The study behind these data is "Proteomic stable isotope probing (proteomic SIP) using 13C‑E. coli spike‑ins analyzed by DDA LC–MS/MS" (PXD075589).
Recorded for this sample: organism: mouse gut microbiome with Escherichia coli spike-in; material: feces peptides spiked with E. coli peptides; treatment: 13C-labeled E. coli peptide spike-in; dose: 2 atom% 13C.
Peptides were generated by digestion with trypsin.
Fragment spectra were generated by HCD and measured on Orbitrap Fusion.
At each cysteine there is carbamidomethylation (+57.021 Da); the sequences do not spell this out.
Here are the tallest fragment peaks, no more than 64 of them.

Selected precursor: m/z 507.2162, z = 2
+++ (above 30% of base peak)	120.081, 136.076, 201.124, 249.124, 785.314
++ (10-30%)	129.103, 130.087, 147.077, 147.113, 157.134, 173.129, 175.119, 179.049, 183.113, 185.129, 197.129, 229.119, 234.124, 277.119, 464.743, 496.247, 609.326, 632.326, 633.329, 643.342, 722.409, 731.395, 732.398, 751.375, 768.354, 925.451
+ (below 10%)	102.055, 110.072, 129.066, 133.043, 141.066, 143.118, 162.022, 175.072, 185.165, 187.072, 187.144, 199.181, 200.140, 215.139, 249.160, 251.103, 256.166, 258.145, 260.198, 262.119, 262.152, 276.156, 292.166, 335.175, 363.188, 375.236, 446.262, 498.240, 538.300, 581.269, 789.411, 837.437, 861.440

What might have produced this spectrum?
DLGDDYGMK, probability 99%

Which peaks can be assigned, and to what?
129.10: y1-H2O, 130.09: y1-NH3, 136.08: immonium Y, 147.11: y1, 201.12: a2, 229.12: b2, 258.15: a3, 335.18: y3, 498.24: y4, 785.31: y7

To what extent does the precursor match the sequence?
The calculated m/z equals 507.2159; accordingly, the error equals +0.7 ppm.

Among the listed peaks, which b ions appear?
b2.

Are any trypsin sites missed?
It has none.